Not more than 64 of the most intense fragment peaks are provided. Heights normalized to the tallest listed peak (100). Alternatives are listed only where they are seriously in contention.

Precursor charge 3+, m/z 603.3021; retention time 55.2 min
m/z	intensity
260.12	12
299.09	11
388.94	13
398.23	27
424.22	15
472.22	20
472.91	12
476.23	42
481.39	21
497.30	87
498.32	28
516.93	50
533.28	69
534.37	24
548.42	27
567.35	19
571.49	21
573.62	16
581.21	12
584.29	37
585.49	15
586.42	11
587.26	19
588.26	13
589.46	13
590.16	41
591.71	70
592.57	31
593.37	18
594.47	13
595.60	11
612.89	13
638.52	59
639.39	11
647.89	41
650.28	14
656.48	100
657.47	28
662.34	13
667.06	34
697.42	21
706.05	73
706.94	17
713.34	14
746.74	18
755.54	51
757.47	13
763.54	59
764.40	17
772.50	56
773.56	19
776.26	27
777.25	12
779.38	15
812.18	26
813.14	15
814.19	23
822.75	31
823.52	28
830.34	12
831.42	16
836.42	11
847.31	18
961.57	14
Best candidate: ANLVVSETFANEGPTMK
Confidence in the match: 0.99
Calculated mass: 1806.8822 Da | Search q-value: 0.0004 | Observed mass: 1806.884 Da | Order not shown by the fragments: A1-N2, T8-F9, P14-M16
Marked peaks: 656.48 y12^2, 497.30 b5, 706.05 y13^2, 533.28 y5, 638.52 b12^2, 755.54 y14^2, 516.93 b10^2, 476.23 y4, 584.29 b6, 667.06 b13^2, 498.32 b5 M+1, 398.23 b4, 776.26 y7, 548.42 y10^2, 812.18 y15^2, 534.37 y5 M+1, 481.39 b9^2, 847.31 y8, 831.42 b16^2, 424.22 y8^2, 961.57 b9, 713.34 b7, 612.89 y11^2, 662.34 y6, 777.25 y7 M+1, 260.12 y2-18, 299.09 b3

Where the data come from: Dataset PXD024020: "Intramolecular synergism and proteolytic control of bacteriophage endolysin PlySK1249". The study covers Streptococcus agalactiae FSL S3-026 and Streptococcus dysgalactiae subsp. equisimilis SK1249. The study examines how the multidomain architecture of the Streptococcus dysgalactiae phage endolysin PlySK1249 (amidase, LysM binding and CHAP endopeptidase domains) contributes to lysis and how host cell wall proteases cleave it. LC-MS/MS was used for three purposes: peptidoglycan digests from the full enzyme and truncated constructs, gel bands of proteolysed endolysin, and size-exclusion fractions of a cell wall protein extract, to identify the proteases. The enzyme used for digestion was trypsin. Fragment masses are of low resolution, good to about 0.5 m/z.